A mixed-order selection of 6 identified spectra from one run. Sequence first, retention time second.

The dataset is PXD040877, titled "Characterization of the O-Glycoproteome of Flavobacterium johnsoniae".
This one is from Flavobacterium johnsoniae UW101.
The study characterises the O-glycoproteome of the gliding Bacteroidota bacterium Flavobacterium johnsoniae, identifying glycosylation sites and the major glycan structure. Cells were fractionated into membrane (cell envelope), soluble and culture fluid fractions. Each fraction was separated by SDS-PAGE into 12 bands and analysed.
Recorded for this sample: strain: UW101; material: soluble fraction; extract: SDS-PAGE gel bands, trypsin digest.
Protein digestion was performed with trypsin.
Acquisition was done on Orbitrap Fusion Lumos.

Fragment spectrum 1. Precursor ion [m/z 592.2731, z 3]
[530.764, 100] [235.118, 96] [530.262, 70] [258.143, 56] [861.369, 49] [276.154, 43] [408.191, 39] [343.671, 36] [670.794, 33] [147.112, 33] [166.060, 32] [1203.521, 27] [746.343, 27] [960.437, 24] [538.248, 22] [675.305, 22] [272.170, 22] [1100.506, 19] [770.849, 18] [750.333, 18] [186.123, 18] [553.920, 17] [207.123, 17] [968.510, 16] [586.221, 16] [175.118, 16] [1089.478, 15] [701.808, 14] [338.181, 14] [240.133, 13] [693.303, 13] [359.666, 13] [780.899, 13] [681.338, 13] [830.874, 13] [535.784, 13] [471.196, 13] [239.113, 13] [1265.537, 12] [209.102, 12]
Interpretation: PHTVHNEVDAHFDEK
Probability: 99%
Labelled peaks:
[530.764, 100](?) [235.118, 96](b2) [530.262, 70](?) [258.143, 56](y2-H2O) [861.369, 49](y7) [276.154, 43](y2) [408.191, 39](b7++) [343.671, 36](b6++) [670.794, 33](y11++) [147.112, 33](y1) [166.060, 32](?) [1203.521, 27](y10) [746.343, 27](y6) [960.437, 24](y8) [538.248, 22](y4) [675.305, 22](y5) [272.170, 22](?) [1100.506, 19](b10) [770.849, 18](y13++) [750.333, 18](b13++) [186.123, 18](?) [553.920, 17](?) [207.123, 17](a2) [968.510, 16](?) [586.221, 16](?) [175.118, 16](?) [1089.478, 15](y9) [701.808, 14](?) [338.181, 14](internal-HTV) [240.133, 13](?) [693.303, 13](?) [359.666, 13](?) [780.899, 13](?) [681.338, 13](?) [830.874, 13](y14-NH3++) [535.784, 13](?) [471.196, 13](internal-DAHF) [239.113, 13](internal-HT) [1265.537, 12](?) [209.102, 12](internal-AH)
RT (min): 20.7

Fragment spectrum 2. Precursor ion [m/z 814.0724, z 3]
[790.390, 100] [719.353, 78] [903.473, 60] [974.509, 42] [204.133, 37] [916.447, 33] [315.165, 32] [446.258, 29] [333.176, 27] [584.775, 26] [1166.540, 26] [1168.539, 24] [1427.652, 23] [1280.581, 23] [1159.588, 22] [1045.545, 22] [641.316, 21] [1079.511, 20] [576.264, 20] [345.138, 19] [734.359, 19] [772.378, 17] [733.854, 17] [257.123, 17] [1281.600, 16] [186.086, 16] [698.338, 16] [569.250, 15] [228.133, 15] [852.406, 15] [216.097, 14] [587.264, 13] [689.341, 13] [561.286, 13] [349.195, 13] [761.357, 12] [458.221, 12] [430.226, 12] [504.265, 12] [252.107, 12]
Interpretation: TKHHNAYTTNLNAAIAGTDLEGK
Probability: 99%
Labelled peaks:
[790.390, 100](y8) [719.353, 78](y7) [903.473, 60](y9) [974.509, 42](y10) [204.133, 37](y2) [916.447, 33](?) [315.165, 32](y3-H2O) [446.258, 29](y4) [333.176, 27](y3) [584.775, 26](b10++) [1166.540, 26](?) [1168.539, 24](b10) [1427.652, 23](?) [1280.581, 23](?) [1159.588, 22](y12) [1045.545, 22](y11) [641.316, 21](b11++) [1079.511, 20](?) [576.264, 20](b10-NH3++) [345.138, 19](internal-AGTD) [734.359, 19](b13++ isotope) [772.378, 17](y8-H2O) [733.854, 17](b13++) [257.123, 17](internal-NAA) [1281.600, 16](?) [186.086, 16](internal-NA) [698.338, 16](b12++) [569.250, 15](?) [228.133, 15](internal-NL) [852.406, 15](b7) [216.097, 14](internal-TN) [587.264, 13](?) [689.341, 13](b6) [561.286, 13](y5) [349.195, 13](b3-H2O) [761.357, 12](?) [458.221, 12](?) [430.226, 12](internal-TTNL) [504.265, 12](b4) [252.107, 12](internal-HN)
RT (min): 26.6

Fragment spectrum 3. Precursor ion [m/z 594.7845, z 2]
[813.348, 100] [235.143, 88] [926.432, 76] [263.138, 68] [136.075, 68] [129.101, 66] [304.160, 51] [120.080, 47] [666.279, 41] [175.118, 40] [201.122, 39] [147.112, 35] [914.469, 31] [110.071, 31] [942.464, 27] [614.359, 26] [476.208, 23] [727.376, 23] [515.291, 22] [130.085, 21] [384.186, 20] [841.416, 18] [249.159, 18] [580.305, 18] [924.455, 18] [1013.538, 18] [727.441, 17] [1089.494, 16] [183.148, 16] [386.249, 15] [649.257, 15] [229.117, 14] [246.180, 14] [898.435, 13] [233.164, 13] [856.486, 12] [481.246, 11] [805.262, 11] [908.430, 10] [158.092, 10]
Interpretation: VYIFW[Trp->Kynurenin]GDER
Probability: 90%
Labelled peaks:
[813.348, 100](y6) [235.143, 88](a2) [926.432, 76](y7) [263.138, 68](b2) [136.075, 68](imm Y) [129.101, 66](?) [304.160, 51](y2) [120.080, 47](imm F) [666.279, 41](y5) [175.118, 40](y1) [201.122, 39](?) [147.112, 35](?) [914.469, 31](?) [110.071, 31](?) [942.464, 27](?) [614.359, 26](?) [476.208, 23](y4) [727.376, 23](?) [515.291, 22](?) [130.085, 21](?) [384.186, 20](?) [841.416, 18](?) [249.159, 18](?) [580.305, 18](?) [924.455, 18](?) [1013.538, 18](?) [727.441, 17](?) [1089.494, 16](y8) [183.148, 16](?) [386.249, 15](?) [649.257, 15](y5-NH3) [229.117, 14](?) [246.180, 14](?) [898.435, 13](?) [233.164, 13](?) [856.486, 12](?) [481.246, 11](?) [805.262, 11](?) [908.430, 10](?) [158.092, 10](y1-NH3)
RT (min): 36.1

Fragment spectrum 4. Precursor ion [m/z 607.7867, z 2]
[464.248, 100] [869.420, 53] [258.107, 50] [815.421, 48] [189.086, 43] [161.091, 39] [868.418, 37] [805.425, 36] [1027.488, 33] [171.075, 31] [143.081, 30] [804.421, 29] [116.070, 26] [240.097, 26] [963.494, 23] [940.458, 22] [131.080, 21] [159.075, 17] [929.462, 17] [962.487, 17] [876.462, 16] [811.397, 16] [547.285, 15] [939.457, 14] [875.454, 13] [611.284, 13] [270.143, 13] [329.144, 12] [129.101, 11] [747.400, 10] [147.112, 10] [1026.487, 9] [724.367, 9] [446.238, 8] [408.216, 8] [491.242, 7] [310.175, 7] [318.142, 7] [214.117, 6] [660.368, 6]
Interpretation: STSAGSIM[Oxidation]PGYK
Probability: 99%
Labelled peaks:
[464.248, 100](y4) [869.420, 53](?) [258.107, 50](b3-H2O) [815.421, 48](?) [189.086, 43](b2) [161.091, 39](a2) [868.418, 37](y8) [805.425, 36](?) [1027.488, 33](?) [171.075, 31](b2-H2O) [143.081, 30](?) [804.421, 29](y8-CH4SO) [116.070, 26](?) [240.097, 26](?) [963.494, 23](?) [940.458, 22](?) [131.080, 21](internal-SA-CO) [159.075, 17](internal-SA) [929.462, 17](?) [962.487, 17](y10-CH4SO) [876.462, 16](?) [811.397, 16](y7) [547.285, 15](y5-CH4SO) [939.457, 14](y9) [875.454, 13](y9-CH4SO) [611.284, 13](y5) [270.143, 13](?) [329.144, 12](b4-H2O) [129.101, 11](y1-H2O) [747.400, 10](y7-CH4SO) [147.112, 10](y1) [1026.487, 9](y10) [724.367, 9](y6) [446.238, 8](y4-H2O) [408.216, 8](?) [491.242, 7](?) [310.175, 7](y2) [318.142, 7](internal-PGY) [214.117, 6](?) [660.368, 6](y6-CH4SO)
RT (min): 22.7

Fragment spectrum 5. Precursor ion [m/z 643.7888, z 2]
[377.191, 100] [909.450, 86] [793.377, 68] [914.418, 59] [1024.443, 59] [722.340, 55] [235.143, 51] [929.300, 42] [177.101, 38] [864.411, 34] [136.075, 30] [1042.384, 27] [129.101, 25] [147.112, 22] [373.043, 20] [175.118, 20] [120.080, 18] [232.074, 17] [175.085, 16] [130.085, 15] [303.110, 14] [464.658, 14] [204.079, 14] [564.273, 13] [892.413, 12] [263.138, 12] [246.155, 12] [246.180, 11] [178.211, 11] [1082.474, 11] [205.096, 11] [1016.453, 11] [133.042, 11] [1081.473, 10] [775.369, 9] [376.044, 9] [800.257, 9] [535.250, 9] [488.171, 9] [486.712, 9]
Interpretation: YVC[Carbamidomethyl]AAGTNTSSR
Probability: 99%
Labelled peaks:
[377.191, 100](?) [909.450, 86](?) [793.377, 68](y8) [914.418, 59](?) [1024.443, 59](y10) [722.340, 55](y7) [235.143, 51](a2) [929.300, 42](?) [177.101, 38](?) [864.411, 34](y9) [136.075, 30](imm Y) [1042.384, 27](?) [129.101, 25](?) [147.112, 22](?) [373.043, 20](?) [175.118, 20](y1) [120.080, 18](?) [232.074, 17](?) [175.085, 16](?) [130.085, 15](?) [303.110, 14](internal-C[Carbamidomethyl]AA) [464.658, 14](?) [204.079, 14](?) [564.273, 13](y5) [892.413, 12](?) [263.138, 12](b2) [246.155, 12](?) [246.180, 11](?) [178.211, 11](?) [1082.474, 11](?) [205.096, 11](?) [1016.453, 11](?) [133.042, 11](imm C(cam)) [1081.473, 10](?) [775.369, 9](y8-H2O) [376.044, 9](?) [800.257, 9](?) [535.250, 9](?) [488.171, 9](?) [486.712, 9](?)
RT (min): 19.7

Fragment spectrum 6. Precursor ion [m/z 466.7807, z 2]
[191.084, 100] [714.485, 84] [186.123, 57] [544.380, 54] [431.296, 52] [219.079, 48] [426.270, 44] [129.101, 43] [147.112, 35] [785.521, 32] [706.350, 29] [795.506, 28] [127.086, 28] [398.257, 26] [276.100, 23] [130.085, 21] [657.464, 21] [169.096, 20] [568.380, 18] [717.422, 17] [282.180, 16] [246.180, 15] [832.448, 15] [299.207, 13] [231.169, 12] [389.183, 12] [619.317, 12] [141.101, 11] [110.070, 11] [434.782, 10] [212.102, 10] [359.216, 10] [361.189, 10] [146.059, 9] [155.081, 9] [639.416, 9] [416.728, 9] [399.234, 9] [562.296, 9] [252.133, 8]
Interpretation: M[Oxidation]AGLIK[Carbamidomethyl]VK
Probability: 90%
Labelled peaks:
[191.084, 100](a2) [714.485, 84](y6) [186.123, 57](?) [544.380, 54](y4) [431.296, 52](y3) [219.079, 48](b2) [426.270, 44](?) [129.101, 43](y1-H2O) [147.112, 35](y1) [785.521, 32](y7) [706.350, 29](?) [795.506, 28](?) [127.086, 28](?) [398.257, 26](?) [276.100, 23](b3) [130.085, 21](y1-NH3) [657.464, 21](y5) [169.096, 20](?) [568.380, 18](?) [717.422, 17](?) [282.180, 16](?) [246.180, 15](y2) [832.448, 15](?) [299.207, 13](internal-IK[Carbamidomethyl]) [231.169, 12](?) [389.183, 12](b4) [619.317, 12](?) [141.101, 11](?) [110.070, 11](?) [434.782, 10](p-CH4SO++) [212.102, 10](b3-CH4SO) [359.216, 10](?) [361.189, 10](a4) [146.059, 9](?) [155.081, 9](b2-CH4SO) [639.416, 9](?) [416.728, 9](?) [399.234, 9](?) [562.296, 9](?) [252.133, 8](?)
RT (min): 22.3